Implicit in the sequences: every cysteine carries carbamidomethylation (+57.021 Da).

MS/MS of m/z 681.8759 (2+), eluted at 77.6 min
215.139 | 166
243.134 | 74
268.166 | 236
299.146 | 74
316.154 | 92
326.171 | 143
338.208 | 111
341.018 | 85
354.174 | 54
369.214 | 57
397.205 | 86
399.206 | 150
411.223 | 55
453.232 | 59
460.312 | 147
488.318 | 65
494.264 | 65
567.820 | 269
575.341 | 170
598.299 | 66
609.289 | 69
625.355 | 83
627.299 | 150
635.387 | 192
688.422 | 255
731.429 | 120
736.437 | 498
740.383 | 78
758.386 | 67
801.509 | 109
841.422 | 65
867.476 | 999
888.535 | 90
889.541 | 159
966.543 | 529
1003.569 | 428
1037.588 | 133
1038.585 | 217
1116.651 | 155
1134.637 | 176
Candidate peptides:
1) DLPAVMTFLISR	confident
Formula: C62H103N15O17S | Calculated monoisotopic mass: 1361.7377 Da | Matched intensity: 52% | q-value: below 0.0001 | Order not fixed by the main ion series: D1-L2, L9-R12
Identified fragments: {"268.166": "int. PAV", "326.171": "b3", "369.214": "a4", "397.205": "b4", "399.206": "int. PAVM", "488.318": "y4", "567.820": "y10(2+)", "635.387": "y5", "736.437": "y6", "867.476": "y7", "966.543": "y8", "1037.588": "y9", "1134.637": "y10"}

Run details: Biological source: Arabidopsis thaliana. Conditions of this sample: extract: IgG bead affinity purification, in-gel tryptic digest. Enzymatic digestion was performed using trypsin. MS used: maXis.